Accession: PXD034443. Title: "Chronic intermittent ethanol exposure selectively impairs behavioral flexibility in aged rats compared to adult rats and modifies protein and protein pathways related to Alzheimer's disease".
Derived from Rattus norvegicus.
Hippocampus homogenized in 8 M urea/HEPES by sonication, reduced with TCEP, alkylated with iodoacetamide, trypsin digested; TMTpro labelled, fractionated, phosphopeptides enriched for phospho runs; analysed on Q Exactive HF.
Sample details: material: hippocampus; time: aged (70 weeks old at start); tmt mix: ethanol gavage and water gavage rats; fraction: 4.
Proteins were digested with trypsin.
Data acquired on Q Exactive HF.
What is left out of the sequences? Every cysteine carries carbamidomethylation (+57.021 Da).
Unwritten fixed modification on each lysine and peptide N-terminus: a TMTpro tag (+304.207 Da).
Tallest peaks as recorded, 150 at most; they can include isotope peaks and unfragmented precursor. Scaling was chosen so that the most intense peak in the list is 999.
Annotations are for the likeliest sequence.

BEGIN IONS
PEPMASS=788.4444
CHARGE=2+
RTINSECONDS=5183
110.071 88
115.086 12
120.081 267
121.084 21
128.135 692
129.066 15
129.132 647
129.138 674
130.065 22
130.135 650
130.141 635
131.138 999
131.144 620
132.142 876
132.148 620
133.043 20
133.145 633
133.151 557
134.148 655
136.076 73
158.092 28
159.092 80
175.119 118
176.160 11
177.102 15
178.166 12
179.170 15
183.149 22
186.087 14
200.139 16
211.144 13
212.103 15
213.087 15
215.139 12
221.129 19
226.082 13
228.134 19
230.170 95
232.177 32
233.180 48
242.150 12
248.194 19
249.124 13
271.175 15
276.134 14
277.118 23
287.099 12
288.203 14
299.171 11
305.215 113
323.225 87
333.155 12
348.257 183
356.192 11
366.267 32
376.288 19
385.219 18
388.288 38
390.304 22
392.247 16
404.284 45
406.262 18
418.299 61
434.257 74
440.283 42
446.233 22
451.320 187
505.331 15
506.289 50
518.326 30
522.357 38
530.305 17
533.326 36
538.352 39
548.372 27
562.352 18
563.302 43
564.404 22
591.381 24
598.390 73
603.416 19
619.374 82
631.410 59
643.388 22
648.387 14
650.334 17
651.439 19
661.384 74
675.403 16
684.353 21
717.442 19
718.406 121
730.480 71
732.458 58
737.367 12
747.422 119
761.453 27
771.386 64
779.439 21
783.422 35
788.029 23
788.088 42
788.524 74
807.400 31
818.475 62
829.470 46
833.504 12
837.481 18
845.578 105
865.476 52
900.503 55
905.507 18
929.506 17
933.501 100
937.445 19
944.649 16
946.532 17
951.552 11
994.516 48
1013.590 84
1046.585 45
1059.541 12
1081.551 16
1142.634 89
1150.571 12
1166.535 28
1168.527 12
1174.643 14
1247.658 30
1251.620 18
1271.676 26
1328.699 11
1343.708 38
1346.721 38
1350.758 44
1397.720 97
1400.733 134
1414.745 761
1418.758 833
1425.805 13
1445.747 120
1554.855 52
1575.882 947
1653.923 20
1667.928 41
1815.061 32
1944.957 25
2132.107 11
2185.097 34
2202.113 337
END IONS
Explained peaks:
175.119: y1 +R
288.203: y2 +L
530.305: y4 +QN
643.388: y5 +L
829.470: y6 +W
900.503: y7 +A
1013.590: y8 +L
1142.634: y9 +E
434.257: b1 +E
563.302: b2 +E
747.422: b4 +LA
933.501: b5 +W
1046.585: b6 +L
1174.643: b7 +Q
158.092: y1-NH3
271.175: y2-NH3
385.219: y3-NH3
406.262: a1
648.387: a3
905.507: a5
779.439: prec-H2O++
1575.882: prec
159.092: immonium W
305.215: intact tag
128.135: tag reporter
129.132: tag reporter
129.138: tag reporter
130.135: tag reporter
130.141: tag reporter
131.138: tag reporter
131.144: tag reporter
132.142: tag reporter
132.148: tag reporter
133.145: tag reporter
133.151: tag reporter
134.148: tag reporter
Peptide call: EELAWLQNLR
Estimated confidence: 90%
Mods: only the fixed ones
Formula: C65[13C]7H115N17[15N]2O20
Precursor mass error: +0.1 ppm
Backbone bonds with an ion: 9 of 9
Protein: Testis expressed gene 10 (Predicted) (Tex10, A6KJF4)
Organism: Rattus norvegicus
Measured neutral mass: 1574.874 Da
Looks chimeric with: LSEKETEELMAWMR, charge 3, m/z 787.75; its peaks: b2 505.331, y6 807.400, y9 1166.535, b7 1425.805, b8 1554.855, b9 1667.928